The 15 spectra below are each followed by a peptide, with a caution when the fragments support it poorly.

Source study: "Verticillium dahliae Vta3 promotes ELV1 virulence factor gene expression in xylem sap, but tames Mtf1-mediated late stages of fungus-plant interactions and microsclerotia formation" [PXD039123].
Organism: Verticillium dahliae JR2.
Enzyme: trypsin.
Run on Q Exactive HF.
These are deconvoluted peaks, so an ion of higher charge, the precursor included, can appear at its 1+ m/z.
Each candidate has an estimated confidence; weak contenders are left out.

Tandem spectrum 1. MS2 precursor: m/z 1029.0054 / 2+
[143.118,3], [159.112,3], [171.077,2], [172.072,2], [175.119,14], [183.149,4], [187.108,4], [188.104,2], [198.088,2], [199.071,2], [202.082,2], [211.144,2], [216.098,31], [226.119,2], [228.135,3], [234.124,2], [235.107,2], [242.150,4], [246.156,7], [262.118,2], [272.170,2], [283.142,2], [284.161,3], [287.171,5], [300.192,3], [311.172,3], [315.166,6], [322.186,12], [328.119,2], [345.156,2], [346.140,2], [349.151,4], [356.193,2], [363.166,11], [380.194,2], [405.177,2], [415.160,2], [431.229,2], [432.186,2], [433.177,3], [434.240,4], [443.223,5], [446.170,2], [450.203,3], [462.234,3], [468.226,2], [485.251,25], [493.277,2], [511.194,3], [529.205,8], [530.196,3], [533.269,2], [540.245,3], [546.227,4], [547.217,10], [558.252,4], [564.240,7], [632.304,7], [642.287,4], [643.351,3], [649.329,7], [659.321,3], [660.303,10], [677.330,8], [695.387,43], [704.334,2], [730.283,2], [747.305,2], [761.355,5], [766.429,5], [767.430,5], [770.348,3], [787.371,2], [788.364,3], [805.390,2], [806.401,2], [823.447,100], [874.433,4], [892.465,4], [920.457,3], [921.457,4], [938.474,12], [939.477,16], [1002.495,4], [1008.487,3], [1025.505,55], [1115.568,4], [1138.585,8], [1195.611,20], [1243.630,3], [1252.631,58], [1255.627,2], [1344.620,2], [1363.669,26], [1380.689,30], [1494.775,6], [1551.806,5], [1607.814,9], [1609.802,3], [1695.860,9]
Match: TNFSGGIQGGISN(deam)GAPIYFR (secure, 99%)
Theoretical neutral mass: 2056.0014 Da
Explained intensity: 76%
Labelled peaks: 823.45 y7, 1252.63 y12, 1025.51 y9, 695.39 y5, 216.10 b2, 1380.69 y13, 1363.67 y13-NH3, 485.25 y3, 1195.61 y11, 175.12 y1, 322.19 y2, 938.47 y8, 363.17 b3, 660.30 b7-NH3, 547.22 b6-NH3, 1607.81 y16, 1138.59 y10, 677.33 b7, 649.33 a7, 564.24 b6, 315.17 internal-SGGI, 766.43 y6, 349.15 internal-NFS, 546.23 b6-H2O, 921.46 y18++, 183.15 internal-PI-CO, 242.15 internal-IQ, 1008.49 y9-NH3, 450.20 b4, 433.18 b4-NH3, 788.36 b8-NH3, 228.14 internal-GGI, 659.32 b7-H2O, 235.11 internal-FS, 356.19 internal-GGIQ, 468.23 y3-NH3, 262.12 internal-NF, 432.19 b4-H2O, 198.09 b2-H2O, 1344.62 b15-H2O, 346.14 b3-NH3, 345.16 b3-H2O, 188.10 a2, 199.07 b2-NH3, 202.08 internal-SGG, 234.12 internal-NF-CO, 211.14 internal-PI, 787.37 b8-H2O, 805.39 b8, 226.12 internal-GAP

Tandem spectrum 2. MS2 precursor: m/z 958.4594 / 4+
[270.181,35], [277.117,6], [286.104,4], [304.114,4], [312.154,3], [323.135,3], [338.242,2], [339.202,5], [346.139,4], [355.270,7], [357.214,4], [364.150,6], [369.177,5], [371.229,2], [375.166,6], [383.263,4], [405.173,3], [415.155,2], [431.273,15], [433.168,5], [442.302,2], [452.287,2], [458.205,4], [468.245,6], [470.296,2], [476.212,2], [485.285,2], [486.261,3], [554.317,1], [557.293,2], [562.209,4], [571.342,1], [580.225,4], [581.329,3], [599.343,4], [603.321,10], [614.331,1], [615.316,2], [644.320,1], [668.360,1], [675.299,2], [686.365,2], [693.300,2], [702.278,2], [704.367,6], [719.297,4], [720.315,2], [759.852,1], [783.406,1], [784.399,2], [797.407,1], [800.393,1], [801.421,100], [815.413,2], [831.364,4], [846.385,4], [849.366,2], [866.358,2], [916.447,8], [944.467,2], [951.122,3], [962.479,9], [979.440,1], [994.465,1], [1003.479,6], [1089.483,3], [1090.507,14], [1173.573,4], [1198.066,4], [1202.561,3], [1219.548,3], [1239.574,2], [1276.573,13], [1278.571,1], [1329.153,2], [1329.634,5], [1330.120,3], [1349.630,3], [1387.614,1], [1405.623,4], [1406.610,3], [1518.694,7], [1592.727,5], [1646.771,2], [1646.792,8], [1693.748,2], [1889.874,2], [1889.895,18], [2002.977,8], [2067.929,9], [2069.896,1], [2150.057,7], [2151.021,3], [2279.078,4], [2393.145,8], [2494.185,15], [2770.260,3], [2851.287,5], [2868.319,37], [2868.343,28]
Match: LGVLSESFEPNYTNEFLGWKLEGESSDPTGDQKR at M+1 (probable, 95%)
Theoretical neutral mass: 3828.8119 Da
Explained intensity: 70%
Labelled peaks: 801.42 y7, 270.18 b3, 2868.34 y25, 1889.90 y17, 431.27 y3, 2494.19 y22, 1090.51 y10, 1276.57 y12, 603.32 y5, 962.48 b9, 2393.15 y21, 916.45 y8, 1646.79 y15, 2002.98 y18, 355.27 a4, 2150.06 y19, 1518.69 y14, 1003.48 y9, 277.12 internal-FE, 704.37 y6, 375.17 internal-PNY, 364.15 internal-ESF, 2851.29 y25-NH3, 383.26 b4, 1405.62 y13, 719.30 internal-PNYTNE, 286.10 internal-SES-H2O, 304.11 internal-SES, 357.21 internal-GVLS, 2279.08 y20, 346.14 internal-ESF-H2O, 599.34 b6, 1173.57 b11, 1219.55 y11, 581.33 b6-H2O, 944.47 b9-H2O, 470.30 b5, 452.29 b5-H2O, 485.29 internal-LGWK, 476.21 internal-PNYT, 686.37 b7, 442.30 a5, 371.23 internal-KLE, 784.40 y7-NH3, 1239.57 y33+++, 571.34 a6, 759.85 y14++, 1387.61 y13-H2O, 668.36 b7-H2O, 783.41 y7-H2O

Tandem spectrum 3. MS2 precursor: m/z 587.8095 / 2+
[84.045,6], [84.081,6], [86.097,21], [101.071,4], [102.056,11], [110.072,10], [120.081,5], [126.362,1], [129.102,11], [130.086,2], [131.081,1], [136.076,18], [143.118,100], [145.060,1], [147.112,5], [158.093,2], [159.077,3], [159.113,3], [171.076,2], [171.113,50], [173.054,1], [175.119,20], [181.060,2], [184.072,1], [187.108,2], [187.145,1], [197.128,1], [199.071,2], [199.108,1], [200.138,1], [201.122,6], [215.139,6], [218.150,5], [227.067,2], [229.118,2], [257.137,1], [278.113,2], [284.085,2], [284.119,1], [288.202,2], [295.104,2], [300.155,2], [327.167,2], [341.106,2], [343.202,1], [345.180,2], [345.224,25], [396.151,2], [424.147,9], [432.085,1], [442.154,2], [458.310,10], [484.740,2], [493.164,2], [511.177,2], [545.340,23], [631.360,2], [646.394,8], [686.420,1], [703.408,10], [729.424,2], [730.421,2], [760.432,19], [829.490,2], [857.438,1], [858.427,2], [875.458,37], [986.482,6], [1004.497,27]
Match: AVEN(deam)GGTSLGIR (probable, 90%)
Theoretical neutral mass: 1173.5990 Da
Explained intensity: 74%
Labelled peaks: 143.12 a2, 171.11 b2, 875.46 y9, 1004.50 y10, 345.22 y3, 545.34 y5, 86.10 imm. L/I, 175.12 y1, 760.43 y8, 102.06 imm. E, 458.31 y4, 703.41 y7, 646.39 y6, 986.48 y10-H2O, 84.05 imm. E-H2O, 201.12 internal-SL, 159.08 internal-GT, 229.12 internal-VE, 300.16 b3, 858.43 y9-NH3, 288.20 y2, 158.09 y1-NH3, 131.08 internal-GT-CO, 343.20 y7-H2O++, 145.06 internal-N(deam)G-CO, 173.05 internal-N(deam)G

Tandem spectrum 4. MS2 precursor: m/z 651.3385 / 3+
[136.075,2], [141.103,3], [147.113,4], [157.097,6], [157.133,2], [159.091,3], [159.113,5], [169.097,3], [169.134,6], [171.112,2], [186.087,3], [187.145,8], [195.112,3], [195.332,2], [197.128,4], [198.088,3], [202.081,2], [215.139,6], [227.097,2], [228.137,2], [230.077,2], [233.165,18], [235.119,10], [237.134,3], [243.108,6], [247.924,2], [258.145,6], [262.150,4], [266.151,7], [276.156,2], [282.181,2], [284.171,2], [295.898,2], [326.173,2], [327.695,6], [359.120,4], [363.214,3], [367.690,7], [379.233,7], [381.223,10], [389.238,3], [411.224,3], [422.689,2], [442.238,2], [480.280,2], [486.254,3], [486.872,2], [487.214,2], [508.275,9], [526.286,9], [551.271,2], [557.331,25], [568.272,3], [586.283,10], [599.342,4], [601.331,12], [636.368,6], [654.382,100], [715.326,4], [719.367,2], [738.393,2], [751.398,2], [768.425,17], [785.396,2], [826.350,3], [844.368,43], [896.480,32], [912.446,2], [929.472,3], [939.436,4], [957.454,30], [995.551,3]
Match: (cam)-DGEKVEEIVGANPPALEK (favoured, 70%); anything else (outside chance, 30%)
Labelled peaks: 654.38 y6, 844.37 b7, 896.48 y9, 957.45 b8, 557.33 y5, 768.43 y7, 586.28 b5, 508.28 internal-PPALE, 379.23 internal-PPAL, 266.15 internal-PPA, 243.11 internal-GAN, 258.15 y2-H2O, 157.10 internal-VG, 636.37 y6-H2O, 327.70 y6++, 715.33 b6, 147.11 y1, 939.44 b8-H2O, 359.12 b3, 568.27 b5-H2O, 389.24 y3, 169.10 internal-PA, 995.55 y10, 195.11 internal-PP, 486.25 internal-EKVE, 826.35 b7-H2O, 411.22 internal-PALE, 141.10 internal-PA-CO, 186.09 internal-AN, 751.40 y7-NH3, 282.18 internal-PAL, 230.08 b2, 276.16 y2, 487.21 b4, 422.69 b7++, 202.08 a2

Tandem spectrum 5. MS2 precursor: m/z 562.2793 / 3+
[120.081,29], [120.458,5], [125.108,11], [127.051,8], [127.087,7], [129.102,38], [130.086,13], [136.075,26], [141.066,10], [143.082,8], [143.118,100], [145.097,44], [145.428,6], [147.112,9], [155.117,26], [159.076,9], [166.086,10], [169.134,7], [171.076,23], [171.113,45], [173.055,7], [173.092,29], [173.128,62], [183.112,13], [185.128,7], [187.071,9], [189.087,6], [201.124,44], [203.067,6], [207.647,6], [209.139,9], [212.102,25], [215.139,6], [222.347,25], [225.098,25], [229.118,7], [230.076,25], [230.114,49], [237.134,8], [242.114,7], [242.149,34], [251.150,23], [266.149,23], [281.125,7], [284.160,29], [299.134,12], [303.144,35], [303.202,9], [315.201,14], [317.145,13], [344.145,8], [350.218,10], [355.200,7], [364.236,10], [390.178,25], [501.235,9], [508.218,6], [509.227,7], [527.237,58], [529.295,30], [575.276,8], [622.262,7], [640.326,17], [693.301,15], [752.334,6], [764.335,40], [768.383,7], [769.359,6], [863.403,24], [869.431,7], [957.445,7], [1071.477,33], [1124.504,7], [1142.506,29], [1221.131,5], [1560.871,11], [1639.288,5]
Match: GGDDLILHVAANC(cam)GSGK at M+1 (probable, 90%)
Theoretical neutral mass: 1682.8046 Da
Explained intensity: 14%
Labelled peaks: 764.34 y8, 129.10 y1-H2O, 230.08 b3, 863.40 y9, 693.30 y7, 130.09 y1-NH3, 166.09 y4-NH3++, 147.11 y1, 622.26 y6, 769.36 b16++, 508.22 y5

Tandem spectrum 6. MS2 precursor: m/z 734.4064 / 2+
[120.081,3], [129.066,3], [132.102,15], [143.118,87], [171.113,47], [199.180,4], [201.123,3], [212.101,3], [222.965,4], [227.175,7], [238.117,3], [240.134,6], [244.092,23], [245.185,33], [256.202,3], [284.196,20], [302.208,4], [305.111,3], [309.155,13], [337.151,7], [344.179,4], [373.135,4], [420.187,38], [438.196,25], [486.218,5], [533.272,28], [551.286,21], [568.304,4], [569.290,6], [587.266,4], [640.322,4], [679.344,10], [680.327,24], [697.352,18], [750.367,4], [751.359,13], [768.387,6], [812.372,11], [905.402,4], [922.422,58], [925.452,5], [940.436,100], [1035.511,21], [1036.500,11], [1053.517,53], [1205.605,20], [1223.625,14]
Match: QPGATLEAGDILGIL (secure, 99%)
Theoretical neutral mass: 1466.7981 Da
Explained intensity: 82%
Cleavage: one end was not made by the enzyme
Labelled peaks: 940.44 b10, 143.12 internal-LG-CO, 922.42 b10-H2O, 1053.52 b11, 171.11 internal-LG, 245.19 y2, 438.20 b5-NH3, 680.33 b7-NH3, 244.09 internal-AGD, 1035.51 b11-H2O, 551.29 b6-NH3, 284.20 y3-H2O, 1205.61 b13-H2O, 697.35 b7, 132.10 y1, 1223.63 b13, 751.36 b8-NH3, 1036.50 b11-NH3, 679.34 b7-H2O, 337.15 b4-NH3, 227.18 y2-H2O, 768.39 b8, 569.29 internal-PGATLE, 302.21 y3, 568.30 b6, 373.14 internal-EAGD, 344.18 internal-TLE, 129.07 internal-GA

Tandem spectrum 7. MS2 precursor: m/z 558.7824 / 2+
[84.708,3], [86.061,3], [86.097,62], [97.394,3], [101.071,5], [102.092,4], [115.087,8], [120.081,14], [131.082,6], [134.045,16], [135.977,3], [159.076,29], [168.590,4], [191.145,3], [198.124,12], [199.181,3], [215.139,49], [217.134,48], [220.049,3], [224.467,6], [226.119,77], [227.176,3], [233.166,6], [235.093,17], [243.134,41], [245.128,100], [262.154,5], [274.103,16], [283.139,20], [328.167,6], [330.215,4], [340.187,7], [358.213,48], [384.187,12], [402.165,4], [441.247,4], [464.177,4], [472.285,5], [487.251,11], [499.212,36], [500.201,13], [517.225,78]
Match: IEPFLPQGTD (secure, 99%)
Theoretical neutral mass: 1115.5499 Da
Explained intensity: 90%
Cleavage: one end was not made by the enzyme
Labelled peaks: 245.13 internal-PF, 517.23 y5, 226.12 internal-PQ, 86.10 imm. L/I, 215.14 a2, 217.13 internal-PF-CO, 358.21 internal-PFL, 243.13 b2, 499.21 y5-H2O, 159.08 internal-GT, 283.14 internal-PQG, 235.09 y2, 134.05 y1, 274.10 y3-H2O, 120.08 imm. F, 500.20 y5-NH3, 384.19 internal-PQGT, 198.12 internal-PQ-CO, 487.25 b4, 340.19 b3, 131.08 internal-GT-CO, 101.07 imm. Q, 402.17 y4-H2O

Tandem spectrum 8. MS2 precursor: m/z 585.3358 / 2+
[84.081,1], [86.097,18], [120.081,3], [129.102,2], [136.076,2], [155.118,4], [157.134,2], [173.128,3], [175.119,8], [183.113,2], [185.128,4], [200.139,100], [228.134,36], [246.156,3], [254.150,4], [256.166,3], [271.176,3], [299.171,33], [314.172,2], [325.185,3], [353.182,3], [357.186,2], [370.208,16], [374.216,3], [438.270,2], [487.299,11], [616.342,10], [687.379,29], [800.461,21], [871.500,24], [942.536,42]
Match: (cam)-GLAALAEIQAR (uncertain, 60%); anything else (uncertain, 40%)
Labelled peaks: 200.14 a2, 942.54 y9, 228.13 b2, 299.17 b3, 687.38 y6, 871.50 y8, 800.46 y7, 86.10 imm. L/I, 370.21 b4, 487.30 y4, 616.34 y5, 175.12 y1, 185.13 internal-LA, 246.16 y2, 256.17 internal-LAA, 374.22 y3, 271.18 a3, 157.13 internal-LA-CO, 314.17 internal-LAE, 357.19 y3-NH3

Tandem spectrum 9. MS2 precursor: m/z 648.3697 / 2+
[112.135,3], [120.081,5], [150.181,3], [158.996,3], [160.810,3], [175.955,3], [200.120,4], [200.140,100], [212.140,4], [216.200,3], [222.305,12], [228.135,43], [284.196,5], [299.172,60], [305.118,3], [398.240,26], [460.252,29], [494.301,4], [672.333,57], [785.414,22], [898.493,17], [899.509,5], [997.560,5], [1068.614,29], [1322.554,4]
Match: (cam)-GIAVLLPDTSPR (favoured, 65%); anything else (outside chance, 35%)
Labelled peaks: 200.14 a2, 299.17 b3, 672.33 y6, 228.14 b2, 1068.61 y10, 460.25 y4, 398.24 b4, 785.41 y7, 898.49 y8, 997.56 y9, 284.20 internal-IAV

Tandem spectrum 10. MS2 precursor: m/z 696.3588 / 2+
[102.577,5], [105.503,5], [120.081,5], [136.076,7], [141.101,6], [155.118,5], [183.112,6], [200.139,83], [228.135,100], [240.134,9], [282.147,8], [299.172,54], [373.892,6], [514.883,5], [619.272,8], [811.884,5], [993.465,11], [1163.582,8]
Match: NLAVFNLDNNEK at M+1 (uncertain, 60%); anything else (uncertain, 40%)
Labelled peaks: 228.14 b2, 200.14 a2, 299.17 b3, 993.47 y8, 619.27 y5, 282.15 b3-NH3, 120.08 imm. F

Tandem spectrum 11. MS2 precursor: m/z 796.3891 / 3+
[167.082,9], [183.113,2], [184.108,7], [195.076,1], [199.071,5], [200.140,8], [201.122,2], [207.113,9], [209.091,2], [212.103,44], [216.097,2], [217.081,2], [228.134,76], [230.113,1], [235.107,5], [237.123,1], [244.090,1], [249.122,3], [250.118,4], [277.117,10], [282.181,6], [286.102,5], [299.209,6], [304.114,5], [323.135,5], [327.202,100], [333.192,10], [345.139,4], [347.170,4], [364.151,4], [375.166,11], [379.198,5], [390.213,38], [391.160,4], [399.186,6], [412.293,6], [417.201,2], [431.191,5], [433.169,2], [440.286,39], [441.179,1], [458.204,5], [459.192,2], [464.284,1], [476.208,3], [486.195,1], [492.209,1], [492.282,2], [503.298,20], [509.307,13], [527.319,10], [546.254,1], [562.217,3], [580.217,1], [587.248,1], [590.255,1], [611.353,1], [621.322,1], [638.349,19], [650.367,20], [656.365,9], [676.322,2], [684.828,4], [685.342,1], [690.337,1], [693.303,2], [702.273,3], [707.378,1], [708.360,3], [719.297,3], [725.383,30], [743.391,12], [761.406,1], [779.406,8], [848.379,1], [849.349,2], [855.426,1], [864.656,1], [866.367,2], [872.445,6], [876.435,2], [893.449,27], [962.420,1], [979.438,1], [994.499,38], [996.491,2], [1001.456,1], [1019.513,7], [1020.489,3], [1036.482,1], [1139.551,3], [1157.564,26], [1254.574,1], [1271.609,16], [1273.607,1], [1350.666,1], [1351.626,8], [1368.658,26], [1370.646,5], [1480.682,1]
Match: (cam)-LGVLSESFEPNYTNEFLGWK (favoured, 75%); anything else (outside chance, 25%)
Labelled peaks: 327.20 b3, 228.13 b2, 212.10 internal-PN, 440.29 b4, 390.21 y3, 994.50 y8, 725.38 b7-H2O, 893.45 y7, 1157.56 y9, 1368.66 y11, 503.30 y4, 650.37 y5, 638.35 b6-H2O, 1271.61 y10, 509.31 b5-H2O, 743.39 b7, 375.17 internal-PNY, 527.32 b5, 333.19 y2, 277.12 internal-FE, 656.37 b6, 207.11 internal-SF-CO, 1351.63 y11-NH3, 200.14 a2, 779.41 y6, 184.11 internal-PN-CO, 1019.51 b9, 299.21 a3, 872.45 b8-H2O, 412.29 a4, 235.11 internal-SF, 286.10 internal-SES-H2O, 304.11 internal-SES, 199.07 internal-SE-H2O, 345.14 internal-TNE, 364.15 internal-ESF, 391.16 internal-NEF, 684.83 y11++, 719.30 internal-PNYTNE, 1139.55 y9-H2O, 249.12 internal-FE-CO, 216.10 internal-TN, 183.11 internal-LS-H2O, 417.20 internal-LSES, 201.12 internal-LS, 217.08 internal-SE, 676.32 y11-NH3++, 1254.57 y10-NH3, 492.21 internal-TNEF, 761.41 y6-H2O, 1480.68 y12-NH3, 590.26 internal-PNYTN

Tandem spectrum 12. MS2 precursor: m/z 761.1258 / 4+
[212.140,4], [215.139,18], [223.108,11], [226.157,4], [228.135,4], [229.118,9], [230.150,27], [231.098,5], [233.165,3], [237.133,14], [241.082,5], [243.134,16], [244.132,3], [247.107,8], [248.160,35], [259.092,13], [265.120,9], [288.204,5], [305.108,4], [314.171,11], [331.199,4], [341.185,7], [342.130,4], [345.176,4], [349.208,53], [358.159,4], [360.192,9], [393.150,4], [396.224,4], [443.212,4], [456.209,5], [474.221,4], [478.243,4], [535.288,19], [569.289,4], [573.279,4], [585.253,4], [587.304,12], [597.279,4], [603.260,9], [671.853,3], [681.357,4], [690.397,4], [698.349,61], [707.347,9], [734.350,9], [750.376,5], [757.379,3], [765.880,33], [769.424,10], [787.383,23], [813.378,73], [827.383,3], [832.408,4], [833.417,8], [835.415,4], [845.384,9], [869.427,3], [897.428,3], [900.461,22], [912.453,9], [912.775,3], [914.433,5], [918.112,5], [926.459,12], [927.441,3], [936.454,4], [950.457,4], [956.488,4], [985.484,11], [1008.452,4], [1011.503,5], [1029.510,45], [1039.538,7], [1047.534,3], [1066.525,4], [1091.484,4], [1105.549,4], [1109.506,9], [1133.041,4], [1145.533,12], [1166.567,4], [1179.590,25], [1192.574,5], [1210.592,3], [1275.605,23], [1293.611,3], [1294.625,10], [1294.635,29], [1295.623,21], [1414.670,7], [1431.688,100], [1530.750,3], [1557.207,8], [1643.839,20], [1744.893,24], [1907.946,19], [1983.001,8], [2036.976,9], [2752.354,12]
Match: no reliable match

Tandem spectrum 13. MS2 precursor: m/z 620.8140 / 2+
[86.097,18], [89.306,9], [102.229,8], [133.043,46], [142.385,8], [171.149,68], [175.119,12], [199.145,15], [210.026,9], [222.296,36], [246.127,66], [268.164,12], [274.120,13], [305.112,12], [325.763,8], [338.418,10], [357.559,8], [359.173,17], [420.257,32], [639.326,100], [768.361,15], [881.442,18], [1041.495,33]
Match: VVC(cam)IEPGYFR at M+1 (secure, 99%)
Theoretical neutral mass: 1238.6118 Da
Explained intensity: 73%
Labelled peaks: 639.33 y5, 171.15 a2, 246.13 internal-C(cam)I-CO, 133.04 imm. C(cam), 1041.50 y8, 86.10 imm. L/I, 881.44 y7, 359.17 b3, 768.36 y6, 199.15 b2, 274.12 internal-C(cam)I, 175.12 y1

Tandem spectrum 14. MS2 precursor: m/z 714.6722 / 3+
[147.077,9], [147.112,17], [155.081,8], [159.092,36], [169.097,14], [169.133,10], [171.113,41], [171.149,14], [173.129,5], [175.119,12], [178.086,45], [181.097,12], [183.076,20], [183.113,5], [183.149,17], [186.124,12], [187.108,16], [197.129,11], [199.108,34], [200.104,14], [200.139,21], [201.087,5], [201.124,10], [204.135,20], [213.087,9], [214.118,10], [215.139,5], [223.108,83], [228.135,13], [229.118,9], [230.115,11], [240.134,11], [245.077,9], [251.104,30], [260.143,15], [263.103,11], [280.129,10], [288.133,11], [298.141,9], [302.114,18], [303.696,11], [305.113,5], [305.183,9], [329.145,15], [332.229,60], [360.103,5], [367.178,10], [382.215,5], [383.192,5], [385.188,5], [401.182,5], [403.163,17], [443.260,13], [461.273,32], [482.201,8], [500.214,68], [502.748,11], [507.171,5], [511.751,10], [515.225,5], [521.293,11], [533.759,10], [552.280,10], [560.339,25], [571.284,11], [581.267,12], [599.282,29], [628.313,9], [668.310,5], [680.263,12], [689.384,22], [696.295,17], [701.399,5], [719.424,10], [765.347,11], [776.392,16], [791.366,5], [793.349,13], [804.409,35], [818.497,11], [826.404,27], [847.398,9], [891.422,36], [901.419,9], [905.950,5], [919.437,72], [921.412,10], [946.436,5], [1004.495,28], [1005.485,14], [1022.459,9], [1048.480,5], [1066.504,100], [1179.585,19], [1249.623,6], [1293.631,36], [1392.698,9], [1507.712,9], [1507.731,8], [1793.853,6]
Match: YSPTWDVNIFDDEVEKK(cam) (favoured, 70%); anything else (outside chance, 30%)
Labelled peaks: 1066.50 y8, 223.11 a2, 919.44 y7, 500.21 internal-PTWD, 332.23 y2, 159.09 imm. W, 1293.63 y10, 804.41 y6, 461.27 y3, 251.10 b2, 599.28 internal-PTWDV, 560.34 y4, 689.38 y5, 204.14 y1, 1179.59 y9, 403.16 internal-TWD, 187.11 y1-NH3, 329.15 internal-DVN, 443.26 y3-H2O, 186.12 y1-H2O, 367.18 internal-PTW-H2O, 533.76 y8++, 847.40 y13++, 901.42 y7-H2O, 1392.70 y11, 1507.73 y12, 360.10 internal-DDE, 401.18 internal-WDV, 515.23 internal-WDVN, 385.19 internal-PTW, 507.17 internal-FDDE

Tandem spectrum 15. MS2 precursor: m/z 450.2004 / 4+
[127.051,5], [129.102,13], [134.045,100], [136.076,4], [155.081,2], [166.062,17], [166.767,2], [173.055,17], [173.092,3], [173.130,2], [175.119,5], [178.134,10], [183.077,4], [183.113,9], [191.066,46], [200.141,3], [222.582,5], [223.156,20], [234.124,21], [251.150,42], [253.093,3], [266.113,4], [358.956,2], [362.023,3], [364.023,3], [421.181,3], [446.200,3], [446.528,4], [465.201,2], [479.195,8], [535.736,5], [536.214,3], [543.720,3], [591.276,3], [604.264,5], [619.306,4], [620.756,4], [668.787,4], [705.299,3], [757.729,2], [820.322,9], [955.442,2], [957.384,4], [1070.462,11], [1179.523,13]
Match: LHGNRFDDDHEATVGN(deam) (favoured, 65%); anything else (outside chance, 35%)
Labelled peaks: 134.05 y1, 191.07 y2, 251.15 b2, 223.16 a2, 173.06 y2-H2O, 1070.46 b9, 604.26 b10++, 535.74 b9++, 668.79 b11++, 253.09 internal-DH, 173.09 internal-AT, 155.08 internal-AT-H2O, 955.44 b8